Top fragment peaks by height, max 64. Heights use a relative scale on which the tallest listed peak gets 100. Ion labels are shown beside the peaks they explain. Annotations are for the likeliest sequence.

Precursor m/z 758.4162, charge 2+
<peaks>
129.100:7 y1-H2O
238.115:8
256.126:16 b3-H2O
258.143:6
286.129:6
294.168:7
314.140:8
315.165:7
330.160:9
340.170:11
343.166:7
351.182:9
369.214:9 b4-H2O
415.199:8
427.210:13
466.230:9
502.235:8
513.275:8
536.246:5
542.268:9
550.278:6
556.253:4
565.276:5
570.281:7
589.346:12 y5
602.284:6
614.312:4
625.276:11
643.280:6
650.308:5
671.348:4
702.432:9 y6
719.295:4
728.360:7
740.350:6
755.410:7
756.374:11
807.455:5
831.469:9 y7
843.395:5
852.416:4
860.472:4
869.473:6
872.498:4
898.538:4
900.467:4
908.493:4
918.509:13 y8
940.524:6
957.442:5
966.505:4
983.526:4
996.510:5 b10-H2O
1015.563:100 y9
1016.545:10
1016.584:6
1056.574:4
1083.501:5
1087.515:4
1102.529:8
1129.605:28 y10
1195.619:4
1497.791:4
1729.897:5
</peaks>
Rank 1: ATTLNPSEISELIK
P(correct): 0.90
Modified residues: none; Calculated monoisotopic mass: 1514.8192 Da; Error: -0.9 ppm; Matched intensity: 38%; Measured neutral mass: 1514.818 Da

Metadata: Digestion enzyme: trypsin. Instrument | TripleTOF 5600.